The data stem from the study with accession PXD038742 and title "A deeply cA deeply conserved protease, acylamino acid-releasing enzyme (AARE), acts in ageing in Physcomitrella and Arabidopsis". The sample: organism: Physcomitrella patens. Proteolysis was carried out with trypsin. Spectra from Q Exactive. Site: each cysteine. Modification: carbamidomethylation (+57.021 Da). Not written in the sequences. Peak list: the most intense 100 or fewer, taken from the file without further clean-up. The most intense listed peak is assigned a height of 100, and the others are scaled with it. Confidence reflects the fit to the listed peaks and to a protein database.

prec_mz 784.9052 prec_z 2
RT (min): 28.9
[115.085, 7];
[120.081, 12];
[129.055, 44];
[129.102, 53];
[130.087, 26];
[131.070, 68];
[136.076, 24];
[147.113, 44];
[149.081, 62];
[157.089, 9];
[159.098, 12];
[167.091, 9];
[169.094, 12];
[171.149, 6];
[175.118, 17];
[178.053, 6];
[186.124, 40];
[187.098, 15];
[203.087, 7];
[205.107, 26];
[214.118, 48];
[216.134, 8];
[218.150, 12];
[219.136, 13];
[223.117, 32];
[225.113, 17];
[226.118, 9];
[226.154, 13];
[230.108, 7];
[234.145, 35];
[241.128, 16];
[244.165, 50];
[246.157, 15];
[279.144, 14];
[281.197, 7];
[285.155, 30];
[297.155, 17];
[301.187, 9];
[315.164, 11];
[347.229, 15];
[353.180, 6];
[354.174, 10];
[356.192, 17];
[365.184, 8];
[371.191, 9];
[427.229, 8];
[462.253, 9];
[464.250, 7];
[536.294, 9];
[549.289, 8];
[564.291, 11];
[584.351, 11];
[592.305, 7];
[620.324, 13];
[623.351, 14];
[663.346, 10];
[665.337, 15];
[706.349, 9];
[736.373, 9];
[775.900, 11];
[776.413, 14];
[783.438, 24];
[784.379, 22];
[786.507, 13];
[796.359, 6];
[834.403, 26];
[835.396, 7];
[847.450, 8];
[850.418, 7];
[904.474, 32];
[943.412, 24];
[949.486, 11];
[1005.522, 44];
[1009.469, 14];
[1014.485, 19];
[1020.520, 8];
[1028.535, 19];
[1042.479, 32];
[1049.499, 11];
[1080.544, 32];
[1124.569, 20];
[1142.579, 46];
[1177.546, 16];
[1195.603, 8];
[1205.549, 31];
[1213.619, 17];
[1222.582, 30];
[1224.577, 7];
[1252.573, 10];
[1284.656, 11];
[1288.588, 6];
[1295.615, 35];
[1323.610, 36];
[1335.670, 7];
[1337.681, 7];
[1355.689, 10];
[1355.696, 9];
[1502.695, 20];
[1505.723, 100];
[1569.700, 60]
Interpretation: NVAAAHTGAGVASDISK
Conf.: 0.99
PTMs: none
Elemental formula: C65H109N21O24
Matched intensity: 37%
Cleavages seen: 15 of 16
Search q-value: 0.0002
Residues the ladder does not order: N1-V2
Fragment annotation: {"129.102": "y1-H2O", "130.087": "y1-NH3", "147.113": "y1", "186.124": "a2", "214.118": "b2", "216.134": "y2-H2O", "234.145": "y2", "285.155": "b3", "315.164": "internal-GVAS", "347.229": "y3", "356.192": "b4", "427.229": "b5", "462.253": "y4", "536.294": "a6", "549.289": "y5", "564.291": "b6", "620.324": "y6", "665.337": "b7", "775.900": "parent-H2O++", "776.413": "y8", "847.450": "y9", "850.418": "b10", "904.474": "y10", "949.486": "b11", "1005.522": "y11", "1020.520": "b12", "1124.569": "y12-H2O", "1142.579": "y12", "1195.603": "y13-H2O", "1205.549": "b14-NH3", "1213.619": "y13", "1222.582": "b14", "1284.656": "y14", "1335.670": "b15", "1337.681": "y15-H2O", "1355.689": "y15"}